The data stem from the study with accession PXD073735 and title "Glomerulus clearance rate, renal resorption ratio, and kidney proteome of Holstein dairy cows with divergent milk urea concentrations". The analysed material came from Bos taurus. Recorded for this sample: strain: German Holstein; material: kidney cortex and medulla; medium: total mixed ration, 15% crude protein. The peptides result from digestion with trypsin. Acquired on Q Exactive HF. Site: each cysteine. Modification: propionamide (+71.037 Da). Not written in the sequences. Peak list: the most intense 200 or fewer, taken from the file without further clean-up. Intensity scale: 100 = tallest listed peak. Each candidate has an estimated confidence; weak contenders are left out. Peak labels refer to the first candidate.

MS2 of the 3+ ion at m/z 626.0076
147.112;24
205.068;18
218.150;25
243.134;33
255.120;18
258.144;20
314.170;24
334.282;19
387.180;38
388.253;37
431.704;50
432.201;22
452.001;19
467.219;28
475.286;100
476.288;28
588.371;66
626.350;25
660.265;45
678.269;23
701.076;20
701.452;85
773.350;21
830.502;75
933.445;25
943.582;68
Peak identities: 475.29 y5, 701.45 y7, 830.50 y8, 943.58 y9, 588.37 y6, 660.27 b6-H2O, 388.25 y4, 243.13 int. LE, 476.29 y5 iso1, 933.45 b9, 218.15 y2, 147.11 y1, 314.17 int. ALE, 678.27 b6, 773.35 b7-H2O, 258.14 int. LSG
Match: QDM(+15.99)SISLAALELLSGLAK - confident
Elemental formula: C81H142N20O28S
Error: -0.7 ppm
Organism: Bos taurus
Order not fixed by the main ion series: Q1-S6, L7-A9, G15-L16